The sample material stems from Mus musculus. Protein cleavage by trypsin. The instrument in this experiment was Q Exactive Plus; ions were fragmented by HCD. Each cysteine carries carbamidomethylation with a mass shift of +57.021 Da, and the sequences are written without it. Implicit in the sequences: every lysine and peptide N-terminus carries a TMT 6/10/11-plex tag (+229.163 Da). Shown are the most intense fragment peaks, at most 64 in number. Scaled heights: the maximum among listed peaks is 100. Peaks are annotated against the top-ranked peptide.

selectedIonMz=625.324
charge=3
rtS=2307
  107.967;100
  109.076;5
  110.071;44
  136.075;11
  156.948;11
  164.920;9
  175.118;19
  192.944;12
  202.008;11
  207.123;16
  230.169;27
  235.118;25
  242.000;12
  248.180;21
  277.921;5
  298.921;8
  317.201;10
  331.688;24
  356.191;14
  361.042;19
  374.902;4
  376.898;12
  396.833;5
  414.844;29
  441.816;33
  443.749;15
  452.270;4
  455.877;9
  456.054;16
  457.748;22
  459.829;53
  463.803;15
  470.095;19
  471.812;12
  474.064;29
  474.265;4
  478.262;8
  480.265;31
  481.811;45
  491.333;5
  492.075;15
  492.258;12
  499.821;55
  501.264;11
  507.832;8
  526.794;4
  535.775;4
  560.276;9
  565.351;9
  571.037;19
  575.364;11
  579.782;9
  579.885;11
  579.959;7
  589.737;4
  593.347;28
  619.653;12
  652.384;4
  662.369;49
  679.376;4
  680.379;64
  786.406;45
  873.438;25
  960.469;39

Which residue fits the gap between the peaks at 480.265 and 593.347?
The distance between the peaks is 113.082, which fits the residue mass of leucine or isoleucine (L/I), 113.084.

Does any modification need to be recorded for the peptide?
No modification to report.

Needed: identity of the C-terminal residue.
R (arginine).

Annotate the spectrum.
y1 at 175.12; y4 at 474.27; y7 at 786.41; y8 at 873.44; y9 at 960.47; b1 at 317.20; b2 at 480.27; b3 at 593.35; b4 at 680.38; b6++ at 457.75; b7++ at 501.26; y3-NH3 at 356.19; b4-H2O at 662.37; b7-H2O++ at 492.26; b8-H2O++ at 535.78; a2 at 452.27; a3 at 565.35; a4 at 652.38; precursor-NH3+++ at 619.65; imm. H at 110.07; imm. Y at 136.08; tag ion at 230.17

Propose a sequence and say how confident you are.
SYISPHSSPSQTPTR
Estimated probability: 0.99
Other contenders: none

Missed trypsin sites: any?
It has none.

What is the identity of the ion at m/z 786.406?
What appears at m/z 786.406 is y7, namely the last 7 residues (PSQTPTR), charge 1+.